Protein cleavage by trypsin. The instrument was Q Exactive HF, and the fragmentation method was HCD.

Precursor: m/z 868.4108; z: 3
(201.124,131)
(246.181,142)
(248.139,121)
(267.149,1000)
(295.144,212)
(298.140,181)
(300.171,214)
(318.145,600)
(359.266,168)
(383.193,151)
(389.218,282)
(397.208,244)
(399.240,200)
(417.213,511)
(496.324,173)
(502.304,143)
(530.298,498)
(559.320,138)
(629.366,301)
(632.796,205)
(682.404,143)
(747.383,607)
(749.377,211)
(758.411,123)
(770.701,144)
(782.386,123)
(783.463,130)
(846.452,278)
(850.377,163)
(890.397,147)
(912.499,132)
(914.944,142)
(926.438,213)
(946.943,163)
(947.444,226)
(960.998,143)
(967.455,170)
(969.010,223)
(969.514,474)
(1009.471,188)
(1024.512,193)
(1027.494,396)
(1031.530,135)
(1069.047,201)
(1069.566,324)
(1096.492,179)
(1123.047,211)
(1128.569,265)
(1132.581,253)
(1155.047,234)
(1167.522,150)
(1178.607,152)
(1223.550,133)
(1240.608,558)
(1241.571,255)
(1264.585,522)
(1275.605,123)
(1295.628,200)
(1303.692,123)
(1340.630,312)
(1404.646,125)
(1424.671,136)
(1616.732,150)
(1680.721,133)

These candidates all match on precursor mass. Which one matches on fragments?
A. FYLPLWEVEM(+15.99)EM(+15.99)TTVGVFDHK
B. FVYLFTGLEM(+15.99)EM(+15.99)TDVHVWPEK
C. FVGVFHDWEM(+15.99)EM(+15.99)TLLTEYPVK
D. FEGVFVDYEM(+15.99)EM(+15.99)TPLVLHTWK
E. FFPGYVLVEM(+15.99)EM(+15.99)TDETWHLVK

Answer: E (FFPGYVLVEM(+15.99)EM(+15.99)TDETWHLVK).

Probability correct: 99%
Fragment matches:
| m/z | ion |
|---|---|
| 267.15 | a2 |
| 318.15 | internal PGY |
| 417.21 | internal PGYV |
| 530.30 | internal PGYVL |
| 629.37 | internal PGYVLV |
| 1128.57 | y9 |
| 1155.05 | y19++ |
| 947.44 | y15++ 13C |
| 295.14 | b2 |
| 1123.05 | y19-CH4SO++ |
| 496.32 | y4 |
| 359.27 | y3 |
| 946.94 | y15++ |
| 1616.73 | y13-CH4SO |
| 890.40 | y14++ |
| 682.40 | y5 |
| 246.18 | y2 |
| 914.94 | y15-CH4SO++ |
| 1680.72 | y13 |
| 912.50 | y7 |
| 1404.65 | y11 |
| 1275.61 | y10 |